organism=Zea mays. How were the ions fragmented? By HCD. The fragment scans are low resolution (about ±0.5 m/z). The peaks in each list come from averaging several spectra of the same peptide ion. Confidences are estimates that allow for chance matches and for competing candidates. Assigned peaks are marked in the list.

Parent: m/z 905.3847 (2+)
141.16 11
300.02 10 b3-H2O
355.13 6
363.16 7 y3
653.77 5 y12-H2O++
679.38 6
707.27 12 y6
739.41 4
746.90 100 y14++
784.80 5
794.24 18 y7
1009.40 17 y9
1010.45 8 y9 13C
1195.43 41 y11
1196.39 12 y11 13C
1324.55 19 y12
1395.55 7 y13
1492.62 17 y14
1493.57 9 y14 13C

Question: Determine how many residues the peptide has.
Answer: Residue count: 17.

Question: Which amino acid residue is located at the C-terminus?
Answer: Lysine, K.

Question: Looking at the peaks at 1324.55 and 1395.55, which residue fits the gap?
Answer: Gap: 71.00 | Match: alanine (A) | Residue mass: 71.04

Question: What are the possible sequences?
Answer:
  STEPAEGETNSTNEESK (very high, 99%)

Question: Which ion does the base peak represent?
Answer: It is y14++ at m/z 746.90: the last 14 residues (PAEGETNSTNEESK), charge 2+.

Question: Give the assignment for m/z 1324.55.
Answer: The ion y12 accounts for m/z 1324.55: the last 12 residues (EGETNSTNEESK), charge 1+.

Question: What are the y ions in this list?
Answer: y3, y6, y7, y9, y11, y12, y13 and y14.